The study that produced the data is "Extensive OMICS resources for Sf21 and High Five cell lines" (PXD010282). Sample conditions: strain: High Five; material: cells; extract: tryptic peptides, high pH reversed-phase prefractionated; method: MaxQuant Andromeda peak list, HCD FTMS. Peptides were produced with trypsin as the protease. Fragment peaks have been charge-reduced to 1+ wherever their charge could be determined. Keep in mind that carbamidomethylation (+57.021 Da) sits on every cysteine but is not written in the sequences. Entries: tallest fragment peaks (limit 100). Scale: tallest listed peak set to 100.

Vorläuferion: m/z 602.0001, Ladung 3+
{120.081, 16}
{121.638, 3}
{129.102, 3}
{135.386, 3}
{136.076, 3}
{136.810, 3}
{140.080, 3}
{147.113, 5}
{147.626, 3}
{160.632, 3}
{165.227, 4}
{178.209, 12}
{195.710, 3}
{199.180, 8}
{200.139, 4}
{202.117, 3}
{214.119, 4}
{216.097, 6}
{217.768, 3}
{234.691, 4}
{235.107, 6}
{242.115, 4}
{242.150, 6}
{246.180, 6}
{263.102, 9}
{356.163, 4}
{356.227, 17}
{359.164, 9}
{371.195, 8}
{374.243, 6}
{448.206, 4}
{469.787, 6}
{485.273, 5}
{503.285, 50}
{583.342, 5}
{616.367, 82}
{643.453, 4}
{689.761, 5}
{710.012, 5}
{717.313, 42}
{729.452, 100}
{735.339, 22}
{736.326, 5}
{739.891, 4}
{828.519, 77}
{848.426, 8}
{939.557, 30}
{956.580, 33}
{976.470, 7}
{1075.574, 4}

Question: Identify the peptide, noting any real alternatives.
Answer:
- FDVNTSAIQVLIEQVK - 0.99

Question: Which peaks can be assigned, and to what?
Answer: F immonium at 120.081, y1-H2O at 129.102, y1 at 147.113, int(VN) at 214.119, int(NT) at 216.097, a2 at 235.107, int(IQ) at 242.150, y2 at 246.180, b2 at 263.102, y6-H2O++ at 356.227, int(IEQ) at 371.195, y3 at 374.243, y8-H2O++ at 469.787, y4-H2O at 485.273, y4 at 503.285, y5 at 616.367, b7-H2O at 717.313, y6 at 729.452, b7 at 735.339, y7 at 828.519, b8 at 848.426, y8-NH3 at 939.557, y8 at 956.580, b9 at 976.470

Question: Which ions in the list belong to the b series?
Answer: b2, b7, b8 and b9.

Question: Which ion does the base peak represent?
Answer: What appears at m/z 729.452 is y6, namely the last 6 residues (LIEQVK), charge 1+.

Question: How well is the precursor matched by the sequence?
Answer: Using the theoretical m/z of 601.9999, one obtains an error of +0.4 ppm.

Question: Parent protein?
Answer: Clathrin heavy chain (LOC118274453, A0A9R0EXF0, Spodoptera frugiperda), residues 1082 to 1097 (other genes whose proteins hold it: 2).